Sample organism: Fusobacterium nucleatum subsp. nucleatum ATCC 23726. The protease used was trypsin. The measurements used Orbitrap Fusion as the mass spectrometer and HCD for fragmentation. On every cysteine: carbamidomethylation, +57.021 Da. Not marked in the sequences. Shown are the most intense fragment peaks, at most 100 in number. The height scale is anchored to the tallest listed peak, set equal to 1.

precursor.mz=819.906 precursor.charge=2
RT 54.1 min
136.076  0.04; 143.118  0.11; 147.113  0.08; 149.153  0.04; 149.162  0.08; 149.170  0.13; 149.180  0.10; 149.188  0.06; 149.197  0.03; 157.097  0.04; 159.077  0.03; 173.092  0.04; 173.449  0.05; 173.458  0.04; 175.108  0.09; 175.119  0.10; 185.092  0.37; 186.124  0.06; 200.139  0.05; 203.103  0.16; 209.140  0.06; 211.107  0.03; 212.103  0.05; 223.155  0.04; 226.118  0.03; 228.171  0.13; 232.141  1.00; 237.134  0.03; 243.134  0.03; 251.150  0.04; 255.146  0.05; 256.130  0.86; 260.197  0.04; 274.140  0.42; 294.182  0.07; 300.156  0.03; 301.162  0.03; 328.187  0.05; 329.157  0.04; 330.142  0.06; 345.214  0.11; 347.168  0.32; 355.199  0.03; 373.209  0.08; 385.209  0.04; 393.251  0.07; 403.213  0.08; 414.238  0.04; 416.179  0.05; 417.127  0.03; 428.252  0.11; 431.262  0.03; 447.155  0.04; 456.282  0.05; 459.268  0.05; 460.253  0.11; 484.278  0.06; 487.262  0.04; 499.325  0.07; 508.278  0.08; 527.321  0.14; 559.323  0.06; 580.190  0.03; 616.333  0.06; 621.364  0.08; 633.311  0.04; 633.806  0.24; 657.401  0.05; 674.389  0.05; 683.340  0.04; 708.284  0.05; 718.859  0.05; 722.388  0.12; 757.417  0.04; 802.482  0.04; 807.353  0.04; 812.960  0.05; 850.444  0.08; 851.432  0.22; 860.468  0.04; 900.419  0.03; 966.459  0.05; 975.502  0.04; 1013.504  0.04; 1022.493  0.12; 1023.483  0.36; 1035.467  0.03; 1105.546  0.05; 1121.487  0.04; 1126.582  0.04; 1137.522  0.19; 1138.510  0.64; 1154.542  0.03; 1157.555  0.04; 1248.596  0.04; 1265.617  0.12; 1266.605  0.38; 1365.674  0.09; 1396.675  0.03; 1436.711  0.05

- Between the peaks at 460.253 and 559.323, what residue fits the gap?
  Measured gap 99.070 versus residue mass 99.068: a match to valine (V).

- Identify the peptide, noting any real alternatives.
  TTAVKDGDEYVLN[+0.9840]GR
Probability correct: 0.99

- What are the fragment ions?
  232.141: y2
256.130: b3-18
1138.510: y10
274.140: b3
1266.605: y11
185.092: b2-18
1023.483: y9
347.168: y3
633.806: y11^2
851.432: y7
203.103: b2
228.171: internal VK
722.388: y6
460.253: y4
345.214: a4
175.119: y1
1365.674: y12
175.108: a2
373.209: b4
484.278: b5-17
330.142: y3-17
616.333: b6
559.323: y5
718.859: y13^2
966.459: y8
328.187: internal VLN[+0.9840]
416.179: internal KDGD
1436.711: y13
136.076: imm Y
683.340: y12^2
173.092: internal TA
414.238: internal AVKD
1121.487: y10-17
329.157: y3-18
1248.596: y11-18
385.209: internal VLN[+0.9840]G
355.199: b4-18
417.127: internal DGDE

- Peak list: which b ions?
  b2, b3, b4 and b6.

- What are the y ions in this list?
  y1, y2, y3, y4, y5, y6, y7, y8, y9, y10, y11, y12 and y13.